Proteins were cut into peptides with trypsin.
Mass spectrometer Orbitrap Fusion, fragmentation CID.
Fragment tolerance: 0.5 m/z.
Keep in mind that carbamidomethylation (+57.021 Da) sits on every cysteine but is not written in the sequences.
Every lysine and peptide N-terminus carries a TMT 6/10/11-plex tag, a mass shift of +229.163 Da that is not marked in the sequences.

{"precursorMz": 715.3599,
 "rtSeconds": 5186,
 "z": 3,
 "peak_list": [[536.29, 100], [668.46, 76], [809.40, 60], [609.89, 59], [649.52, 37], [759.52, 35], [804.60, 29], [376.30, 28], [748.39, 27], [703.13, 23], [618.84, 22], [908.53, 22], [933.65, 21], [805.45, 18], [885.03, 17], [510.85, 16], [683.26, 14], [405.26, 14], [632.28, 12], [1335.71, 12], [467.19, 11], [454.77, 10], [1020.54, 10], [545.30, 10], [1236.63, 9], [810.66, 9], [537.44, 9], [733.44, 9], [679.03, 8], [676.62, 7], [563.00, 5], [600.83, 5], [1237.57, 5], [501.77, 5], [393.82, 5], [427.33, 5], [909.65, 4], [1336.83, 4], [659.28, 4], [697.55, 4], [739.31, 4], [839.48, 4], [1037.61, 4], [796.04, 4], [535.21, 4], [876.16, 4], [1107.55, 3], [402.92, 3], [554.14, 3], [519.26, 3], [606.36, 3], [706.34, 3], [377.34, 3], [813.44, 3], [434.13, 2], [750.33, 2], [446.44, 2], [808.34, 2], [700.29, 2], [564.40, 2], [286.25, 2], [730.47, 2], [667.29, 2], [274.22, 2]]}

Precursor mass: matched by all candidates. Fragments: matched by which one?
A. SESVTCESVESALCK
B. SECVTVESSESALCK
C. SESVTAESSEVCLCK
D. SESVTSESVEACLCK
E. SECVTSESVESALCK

C, namely SESVTAESSEVCLCK. Number of matched b and y ions: 7 for A, 5 for B, 21 for C, 10 for D and 5 for E.

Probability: 99%
Interpreted peaks:
376.30: y(1)
536.29: y(2)
649.52: y(3)
809.40: y(4)
405.26: y(4)²⁺
908.53: y(5)
454.77: y(5)²⁺
1037.61: y(6)
563.00: y(7)²⁺
606.36: y(8)²⁺
706.34: y(10)²⁺
632.28: b(4)
733.44: b(5)
804.60: b(6)
933.65: b(7)
467.19: b(7)²⁺
1020.54: b(8)
510.85: b(8)²⁺
1107.55: b(9)
1236.63: b(10)
618.84: b(10)²⁺
1335.71: b(11)
668.46: b(11)²⁺
885.03: b(14)²⁺
697.55: y(10)-H2O²⁺
501.77: b(8)-H2O²⁺
545.30: b(9)-H2O²⁺
609.89: b(10)-H2O²⁺
659.28: b(11)-H2O²⁺
739.31: b(12)-H2O²⁺
796.04: b(13)-H2O²⁺
876.16: b(14)-H2O²⁺
377.34: y(1) iso1
537.44: y(2) iso1
805.45: b(6) iso1
909.65: y(5) iso1
1237.57: b(10) iso1
1336.83: b(11) iso1